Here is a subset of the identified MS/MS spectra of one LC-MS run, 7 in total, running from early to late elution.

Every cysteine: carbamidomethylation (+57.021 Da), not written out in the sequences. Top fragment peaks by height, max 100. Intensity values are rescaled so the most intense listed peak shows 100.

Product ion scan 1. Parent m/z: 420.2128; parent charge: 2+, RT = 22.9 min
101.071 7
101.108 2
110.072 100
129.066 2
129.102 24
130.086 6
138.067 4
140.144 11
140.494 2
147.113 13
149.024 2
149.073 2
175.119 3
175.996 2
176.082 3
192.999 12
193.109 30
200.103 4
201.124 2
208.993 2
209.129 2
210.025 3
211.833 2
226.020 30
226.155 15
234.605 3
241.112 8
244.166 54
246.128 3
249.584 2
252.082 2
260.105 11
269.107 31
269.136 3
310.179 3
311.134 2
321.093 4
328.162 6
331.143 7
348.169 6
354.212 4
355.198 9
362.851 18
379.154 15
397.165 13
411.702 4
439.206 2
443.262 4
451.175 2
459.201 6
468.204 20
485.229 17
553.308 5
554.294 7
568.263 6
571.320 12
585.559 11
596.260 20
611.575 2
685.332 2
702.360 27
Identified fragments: 110.07: H immonium; 244.17: y2; 269.11: b2; 702.36: y6; 129.10: y1-H2O; 468.20: b4; 596.26: b5; 379.15: b3-H2O; 226.16: y2-H2O; 147.11: y1; 397.17: b3; 571.32: y5; 260.11: MQ internal; 355.20: y3-NH3; 241.11: a2; 554.29: y5-NH3; 101.07: Q immonium; 331.14: MQA internal; 459.20: MQAQ internal; 130.09: y1-NH3; 328.16: QAQ internal; 568.26: a5; 443.26: y4; 200.10: QA internal; 411.70: p-NH3 2+; 354.21: y3-H2O; 234.61: b4 2+; 685.33: y6-NH3; 451.18: b4-NH3; 101.11: K immonium
Suggested sequence: HMQAQPK, 0.99

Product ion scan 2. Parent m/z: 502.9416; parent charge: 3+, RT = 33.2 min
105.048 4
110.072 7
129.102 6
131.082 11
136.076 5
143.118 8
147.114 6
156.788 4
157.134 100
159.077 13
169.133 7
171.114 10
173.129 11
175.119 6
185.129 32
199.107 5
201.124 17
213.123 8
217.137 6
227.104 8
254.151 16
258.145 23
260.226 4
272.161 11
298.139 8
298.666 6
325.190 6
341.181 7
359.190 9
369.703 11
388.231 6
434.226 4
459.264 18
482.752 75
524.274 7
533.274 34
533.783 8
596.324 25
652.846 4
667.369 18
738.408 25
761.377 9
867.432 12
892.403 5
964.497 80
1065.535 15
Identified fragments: 157.13: a2; 964.50: y10; 482.75: y10 2+; 533.27: y11 2+; 185.13: b2; 596.32: y6; 738.41: y8; 258.15: SAV internal; 459.26: y5; 667.37: y7; 201.12: IS internal; 254.15: b3-H2O; 1065.54: y11; 159.08: SA internal; 867.43: y9; 131.08: SA-CO internal; 369.70: y8 2+; 272.16: b3; 173.13: IS-CO internal; 171.11: AV internal; 359.19: SAVT internal; 227.10: PE internal; 143.12: AV-CO internal; 298.14: PEA internal; 110.07: H immonium; 524.27: y11-H2O 2+; 175.12: y1; 388.23: y4; 298.67: y6 2+; 325.19: b4-H2O; 199.11: TP internal; 434.23: y9 2+; 652.85: y14-H2O 2+
Suggested sequence: AISAVTPEAAHAAAAR, 0.90

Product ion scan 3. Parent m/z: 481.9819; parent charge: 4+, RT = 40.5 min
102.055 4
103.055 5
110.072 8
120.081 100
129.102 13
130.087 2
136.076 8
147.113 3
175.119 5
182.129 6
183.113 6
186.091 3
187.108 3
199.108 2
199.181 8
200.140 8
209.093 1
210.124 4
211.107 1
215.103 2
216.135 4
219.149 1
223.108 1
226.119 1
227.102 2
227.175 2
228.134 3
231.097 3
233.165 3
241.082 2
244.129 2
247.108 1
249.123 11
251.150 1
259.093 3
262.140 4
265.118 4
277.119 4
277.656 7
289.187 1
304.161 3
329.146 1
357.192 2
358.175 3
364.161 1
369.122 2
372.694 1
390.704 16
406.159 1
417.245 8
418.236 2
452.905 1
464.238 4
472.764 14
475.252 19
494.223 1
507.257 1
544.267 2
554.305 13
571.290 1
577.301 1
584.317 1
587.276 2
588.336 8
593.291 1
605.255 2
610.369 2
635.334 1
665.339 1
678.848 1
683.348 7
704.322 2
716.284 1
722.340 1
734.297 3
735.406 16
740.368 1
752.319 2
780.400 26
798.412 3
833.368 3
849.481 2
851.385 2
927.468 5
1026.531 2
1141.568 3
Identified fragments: 120.08: F immonium; 780.40: y6; 390.70: y6 2+; 554.31: y4; 249.12: a2; 136.08: Y immonium; 417.25: y3; 110.07: H immonium; 277.66: y4 2+; 683.35: y5; 927.47: y7; 175.12: y1; 277.12: b2; 464.24: y7 2+; 216.14: SK internal; 102.06: E immonium; 187.11: DV-CO internal; 231.10: EE-CO internal; 304.16: y2; 1141.57: y9; 259.09: EE internal; 199.11: PE-CO internal; 215.10: DV internal; 227.10: PE internal; 241.08: EE-H2O internal; 244.13: KD internal; 1026.53: y8; 364.16: PEH internal; 571.29: y9 2+; 635.33: y10 2+; 452.91: y11 3+; 507.26: y12 3+; 678.85: y11 2+; 406.16: b3; 251.15: HL internal; 665.34: y5-H2O; 209.09: PE-H2O internal; 494.22: YSKD internal; 593.29: y14 3+
Suggested sequence: FEEYSKDVFPEHLER, 0.99

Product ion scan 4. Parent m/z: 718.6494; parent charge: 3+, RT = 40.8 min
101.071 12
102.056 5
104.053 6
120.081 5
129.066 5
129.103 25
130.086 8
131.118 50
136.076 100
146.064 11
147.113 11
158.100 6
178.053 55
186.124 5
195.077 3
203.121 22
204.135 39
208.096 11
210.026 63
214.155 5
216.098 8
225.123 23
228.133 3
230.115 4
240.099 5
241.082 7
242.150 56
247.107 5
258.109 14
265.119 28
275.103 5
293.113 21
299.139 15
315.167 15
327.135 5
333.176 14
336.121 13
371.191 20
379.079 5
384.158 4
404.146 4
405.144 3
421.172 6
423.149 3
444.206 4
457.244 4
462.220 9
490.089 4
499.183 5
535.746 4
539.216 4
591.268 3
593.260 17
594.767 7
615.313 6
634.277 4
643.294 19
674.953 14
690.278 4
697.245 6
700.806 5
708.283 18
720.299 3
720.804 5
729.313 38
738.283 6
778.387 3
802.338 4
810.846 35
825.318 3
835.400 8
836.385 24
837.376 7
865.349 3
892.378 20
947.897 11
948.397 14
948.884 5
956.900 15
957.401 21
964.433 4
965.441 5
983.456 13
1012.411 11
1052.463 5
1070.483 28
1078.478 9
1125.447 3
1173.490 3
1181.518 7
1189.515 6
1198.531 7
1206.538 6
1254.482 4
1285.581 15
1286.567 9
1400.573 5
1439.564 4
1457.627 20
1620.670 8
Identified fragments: 136.08: Y immonium; 242.15: b2; 204.14: y2; 729.31: y13 2+; 810.85: y14 2+; 265.12: EY-CO internal; 1070.48: y9; 129.10: y1-H2O; 836.39: y7; 225.12: b2-NH3; 293.11: EY internal; 957.40: y16 2+ 13C; 1457.63: y13; 892.38: y15 2+; 371.19: b3; 643.29: y11 2+; 708.28: y6; 593.26: y5; 299.14: YY-CO internal; 956.90: y16 2+; 315.17: y3-H2O; 1285.58: y11; 258.11: QE internal; 333.18: y3; 948.40: y16-NH3 2+; 336.12: YGD internal; 983.46: y8; 101.07: Q immonium; 147.11: y1; 947.90: y16-H2O 2+; 1012.41: y17-NH3 2+; 462.22: y4; 130.09: y1-NH3; 216.10: SQ internal; 1620.67: y14; 1198.53: y10; 1181.52: y10-NH3; 104.05: M immonium; 421.17: QEY internal; 327.14: YY internal; 102.06: E immonium; 186.12: y2-H2O; 240.10: QE-H2O internal; 1052.46: y9-H2O; 720.80: y13-NH3 2+; 700.81: y12 2+; 1400.57: y12; 499.18: YYGD internal; 120.08: F immonium; 965.44: y8-H2O; 214.16: a2; 275.10: EY-H2O internal; 802.34: y14-NH3 2+; 634.28: y11-H2O 2+; 444.21: y4-H2O; 230.12: QE-CO internal; 535.75: y9 2+; 384.16: YYG internal; 690.28: y6-H2O; 423.15: YGDS internal; 720.30: y13-H2O 2+; 591.27: y10-NH3 2+
Suggested sequence: IQEYYGDSQSFKDMEEGK, 0.99
Another precursor seems to contribute: MVQNEGYGTFYK/2 at m/z 718.83, with 457.24: y3; 615.31: y5; 835.40: y7; 1078.48: y9; 1206.54: y10

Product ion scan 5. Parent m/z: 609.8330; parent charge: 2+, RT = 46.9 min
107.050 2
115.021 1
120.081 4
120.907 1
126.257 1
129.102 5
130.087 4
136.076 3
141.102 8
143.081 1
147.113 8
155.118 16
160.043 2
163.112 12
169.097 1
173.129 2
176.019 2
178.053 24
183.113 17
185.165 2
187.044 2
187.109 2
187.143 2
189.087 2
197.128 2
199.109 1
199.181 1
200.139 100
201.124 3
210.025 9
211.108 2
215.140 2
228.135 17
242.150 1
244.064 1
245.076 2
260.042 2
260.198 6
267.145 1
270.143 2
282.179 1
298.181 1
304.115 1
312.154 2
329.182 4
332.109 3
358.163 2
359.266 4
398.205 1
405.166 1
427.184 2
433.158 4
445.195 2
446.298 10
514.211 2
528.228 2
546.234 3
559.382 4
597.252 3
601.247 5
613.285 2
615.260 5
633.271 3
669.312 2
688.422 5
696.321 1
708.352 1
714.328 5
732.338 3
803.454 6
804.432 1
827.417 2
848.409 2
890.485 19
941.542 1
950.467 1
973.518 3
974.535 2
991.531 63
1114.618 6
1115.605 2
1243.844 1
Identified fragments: 200.14: a2; 991.53: y9; 890.49: y8; 183.11: LS-H2O internal; 228.14: b2; 446.30: y4; 147.11: y1; 260.20: y2; 803.45: y7; 129.10: y1-H2O; 688.42: y6; 559.38: y5; 130.09: y1-NH3; 433.16: TSDE internal; 359.27: y3; 329.18: b3; 973.52: y9-H2O; 201.12: LS internal; 332.11: SDE internal; 245.08: DE internal; 312.15: b3-NH3; 445.20: SDEL internal; 358.16: DEL internal; 215.14: IT internal; 173.13: LS-CO internal; 211.11: b2-NH3; 187.14: IT-CO internal; 187.11: SV internal; 514.21: b5-NH3; 197.13: IT-H2O internal; 189.09: TS internal; 304.12: TSD internal; 398.21: b4-H2O; 169.10: SV-H2O internal
Suggested sequence: NITSDELSVLK, 0.99

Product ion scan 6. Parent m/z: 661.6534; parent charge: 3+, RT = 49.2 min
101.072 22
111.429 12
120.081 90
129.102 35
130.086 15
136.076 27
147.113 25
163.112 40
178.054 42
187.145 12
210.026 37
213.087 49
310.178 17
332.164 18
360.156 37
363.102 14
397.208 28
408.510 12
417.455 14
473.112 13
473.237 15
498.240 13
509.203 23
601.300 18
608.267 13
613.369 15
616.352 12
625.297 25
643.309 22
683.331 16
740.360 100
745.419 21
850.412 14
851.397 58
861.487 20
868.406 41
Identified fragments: 740.36: b7; 120.08: F immonium; 851.40: y9-NH3; 213.09: PD internal; 868.41: y9; 360.16: PDF internal; 129.10: y1-H2O; 397.21: y3; 136.08: Y immonium; 147.11: y1; 625.30: b6-H2O; 101.07: a1; 643.31: b6; 601.30: PDFLQ internal; 310.18: y2; 683.33: y7; 130.09: y1-NH3; 473.24: PDFL internal; 850.41: y9-H2O
Suggested sequence: QADQTVPDFLQGGGTASYK, 0.90

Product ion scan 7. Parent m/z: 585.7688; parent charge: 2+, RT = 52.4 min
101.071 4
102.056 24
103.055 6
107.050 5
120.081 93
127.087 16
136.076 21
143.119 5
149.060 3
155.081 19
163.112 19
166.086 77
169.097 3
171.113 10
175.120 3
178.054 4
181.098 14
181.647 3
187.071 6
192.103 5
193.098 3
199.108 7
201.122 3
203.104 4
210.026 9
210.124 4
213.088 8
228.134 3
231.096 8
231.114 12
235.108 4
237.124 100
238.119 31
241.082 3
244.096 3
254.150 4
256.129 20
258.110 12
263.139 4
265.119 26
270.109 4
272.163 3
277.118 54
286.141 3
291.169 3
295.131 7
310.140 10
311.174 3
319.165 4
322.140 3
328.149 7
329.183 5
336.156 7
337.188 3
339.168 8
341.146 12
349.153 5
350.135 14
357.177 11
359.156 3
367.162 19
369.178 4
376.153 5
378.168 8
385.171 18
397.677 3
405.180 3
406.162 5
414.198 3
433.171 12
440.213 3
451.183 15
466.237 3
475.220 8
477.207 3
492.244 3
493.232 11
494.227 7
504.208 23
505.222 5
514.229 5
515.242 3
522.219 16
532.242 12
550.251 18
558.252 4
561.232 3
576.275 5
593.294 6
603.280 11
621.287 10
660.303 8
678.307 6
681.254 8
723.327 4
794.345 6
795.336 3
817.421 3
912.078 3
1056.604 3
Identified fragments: 237.12: a2; 120.08: F immonium; 166.09: y1; 277.12: y2-H2O; 238.12: GPT-H2O internal; 265.12: b2; 102.06: E immonium; 504.21: b5-H2O; 136.08: Y immonium; 256.13: GPT internal; 155.08: GP internal; 550.25: y5; 385.17: GPTE internal; 522.22: b5; 127.09: GP-CO internal; 451.18: b4; 181.10: PT-H2O internal; 350.14: YAD internal; 433.17: b4-H2O; 258.11: ADA internal; 532.24: y5-H2O; 357.18: ADAV internal; 493.23: y4; 603.28: b6-H2O; 171.11: AV internal; 621.29: b6; 310.14: PTE-H2O internal; 378.17: y3-H2O; 660.30: b7-H2O; 231.10: TE internal; 475.22: y4-H2O; 213.09: TE-H2O internal; 295.13: y2; 199.11: PT internal; 494.23: a5; 328.15: PTE internal; 336.16: b3; 678.31: b7; 593.29: a6; 187.07: AD internal; 143.12: AV-CO internal; 203.10: TE-CO internal; 254.15: VGP internal; 235.11: YA internal; 228.13: AVG internal; 286.14: DAV internal
Suggested sequence: TYADAVGPTEF, 0.99

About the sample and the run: The sample was digested using trypsin. Fragmentation: HCD; instrument: Q Exactive.